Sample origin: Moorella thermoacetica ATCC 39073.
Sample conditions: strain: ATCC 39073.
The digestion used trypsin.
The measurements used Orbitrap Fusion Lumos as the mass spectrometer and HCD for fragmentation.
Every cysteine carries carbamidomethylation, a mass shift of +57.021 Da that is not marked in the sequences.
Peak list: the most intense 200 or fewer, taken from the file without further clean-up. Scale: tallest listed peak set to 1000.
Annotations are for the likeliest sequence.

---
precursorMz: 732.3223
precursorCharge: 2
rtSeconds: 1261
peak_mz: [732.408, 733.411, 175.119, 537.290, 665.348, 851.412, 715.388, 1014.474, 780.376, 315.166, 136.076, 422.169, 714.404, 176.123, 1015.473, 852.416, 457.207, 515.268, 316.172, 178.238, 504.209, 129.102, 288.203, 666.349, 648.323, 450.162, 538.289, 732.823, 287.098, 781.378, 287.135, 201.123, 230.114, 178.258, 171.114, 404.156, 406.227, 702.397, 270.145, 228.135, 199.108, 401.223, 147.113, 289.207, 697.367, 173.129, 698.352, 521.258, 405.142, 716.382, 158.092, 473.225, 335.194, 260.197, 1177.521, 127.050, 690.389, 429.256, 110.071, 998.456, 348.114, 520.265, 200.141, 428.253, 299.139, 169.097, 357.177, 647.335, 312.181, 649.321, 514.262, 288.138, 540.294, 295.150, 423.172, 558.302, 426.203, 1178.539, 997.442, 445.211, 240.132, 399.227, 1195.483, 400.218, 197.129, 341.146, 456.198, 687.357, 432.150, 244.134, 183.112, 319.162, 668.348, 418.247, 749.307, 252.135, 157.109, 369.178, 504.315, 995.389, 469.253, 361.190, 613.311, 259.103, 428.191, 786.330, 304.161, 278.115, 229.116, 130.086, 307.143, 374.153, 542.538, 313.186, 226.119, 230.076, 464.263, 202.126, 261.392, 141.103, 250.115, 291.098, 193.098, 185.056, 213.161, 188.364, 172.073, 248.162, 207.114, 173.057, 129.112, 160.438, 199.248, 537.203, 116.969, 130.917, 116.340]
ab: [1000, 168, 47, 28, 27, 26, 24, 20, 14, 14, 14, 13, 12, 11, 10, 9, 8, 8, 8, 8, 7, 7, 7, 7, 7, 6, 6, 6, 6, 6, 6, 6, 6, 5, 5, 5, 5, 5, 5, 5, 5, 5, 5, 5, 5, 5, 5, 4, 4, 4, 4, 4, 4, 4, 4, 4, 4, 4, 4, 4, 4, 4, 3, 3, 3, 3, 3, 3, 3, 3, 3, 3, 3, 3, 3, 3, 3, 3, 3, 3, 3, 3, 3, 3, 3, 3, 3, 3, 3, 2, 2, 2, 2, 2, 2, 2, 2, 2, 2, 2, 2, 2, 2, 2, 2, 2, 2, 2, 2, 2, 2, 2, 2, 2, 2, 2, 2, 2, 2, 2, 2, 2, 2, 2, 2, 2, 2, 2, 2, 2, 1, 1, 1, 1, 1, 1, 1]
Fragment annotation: 175.119 y1+; 537.290 y4+; 665.348 y5+; 851.412 y7+; 1014.474 y8+; 780.376 y6+; 136.076 immonium Y; 422.169 a5+; 176.123 y1+ M+1; 1015.473 y8+ M+1; 852.416 y7+ M+1; 666.349 y5+ M+1; 648.323 y5-NH3+; 450.162 b5+; 538.289 y4+ M+1; 287.098 b4+; 781.378 y6+ M+1; 158.092 y1-NH3+; 110.071 immonium H; 520.265 y4-NH3+; 312.181 y2+; 649.321 y5-NH3+ M+1; 295.150 y2-NH3+; 423.172 a5+ M+1; 997.442 y8-NH3+; 341.146 DQP internal; 432.150 b5-H2O+; 157.109 y1-H2O+; 259.103 a4+; 278.115 GGY internal; 230.076 b3+; 172.073 GGG internal; 173.057 b2+; 129.112 immonium R
Assignment: N[Deamidated]GGGYYADQPQHR 98%
Monoisotopic mass: 1462.6226 Da
Error: +5.1 ppm
Intensity explained: 16%
Residues whose order the peaks leave open: N1-G2, P10-Q11